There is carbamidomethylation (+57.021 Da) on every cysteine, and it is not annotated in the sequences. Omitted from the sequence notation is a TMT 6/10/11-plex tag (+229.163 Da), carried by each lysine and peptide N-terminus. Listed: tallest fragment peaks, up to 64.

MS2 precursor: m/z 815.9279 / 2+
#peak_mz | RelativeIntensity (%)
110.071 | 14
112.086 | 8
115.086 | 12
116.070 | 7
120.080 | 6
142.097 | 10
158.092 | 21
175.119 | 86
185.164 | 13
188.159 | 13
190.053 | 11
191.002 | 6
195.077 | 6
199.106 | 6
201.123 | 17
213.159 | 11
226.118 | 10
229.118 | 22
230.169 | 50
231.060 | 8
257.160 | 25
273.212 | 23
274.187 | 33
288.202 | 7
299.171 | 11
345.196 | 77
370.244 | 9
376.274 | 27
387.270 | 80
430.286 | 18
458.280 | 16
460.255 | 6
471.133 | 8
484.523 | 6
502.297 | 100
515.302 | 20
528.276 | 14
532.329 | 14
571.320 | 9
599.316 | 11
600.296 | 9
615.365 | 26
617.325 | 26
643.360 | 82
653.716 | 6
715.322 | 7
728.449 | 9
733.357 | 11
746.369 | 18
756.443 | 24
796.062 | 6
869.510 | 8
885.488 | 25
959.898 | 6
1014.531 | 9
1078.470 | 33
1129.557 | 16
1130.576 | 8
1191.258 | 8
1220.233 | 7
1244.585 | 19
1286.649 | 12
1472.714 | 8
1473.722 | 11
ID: DLGQIEEN[Deamidated]DLVR
Reliability: confident, 99%
Runners-up: -
Modifications: deamidation on N8 | Protein match: Disco-interacting protein 2 homolog B (DIP2B, Q9P265) | Protein's organism: Homo sapiens
Peak identities: y1+ = 175.119, y2+ = 274.187, y3+ = 387.270, y4+ = 502.297, y5+ = 617.325, y6+ = 746.369, y11+ = 1286.649, b1+ = 345.196, b2+ = 458.280, b3+ = 515.302, b4+ = 643.360, b5+ = 756.443, b6+ = 885.488, b7+ = 1014.531, b8+ = 1129.557, b9+ = 1244.585, y1-NH3+ = 158.092, y2-NH3+ = 257.160, y3-NH3+ = 370.244, y5-H2O+ = 599.316, y5-NH3+ = 600.296, a2+ = 430.286, a4+ = 615.365, a5+ = 728.449, LV-CO internal = 185.164, DL-CO internal = 201.123, LV internal = 213.159, DL internal = 229.118, N[Deamidated]D internal = 231.060, LGQ internal = 299.171, Imm-R-NH3 = 112.086, whole tag = 230.169

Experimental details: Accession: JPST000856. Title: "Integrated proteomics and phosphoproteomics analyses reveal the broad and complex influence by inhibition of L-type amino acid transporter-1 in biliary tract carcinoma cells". This sample is of Homo sapiens origin. Conditions of this sample: strain: KKU-213; material: biliary tract cancer cells; extract: whole proteome. The peptides result from digestion with trypsin. Acquisition was done on Q Exactive.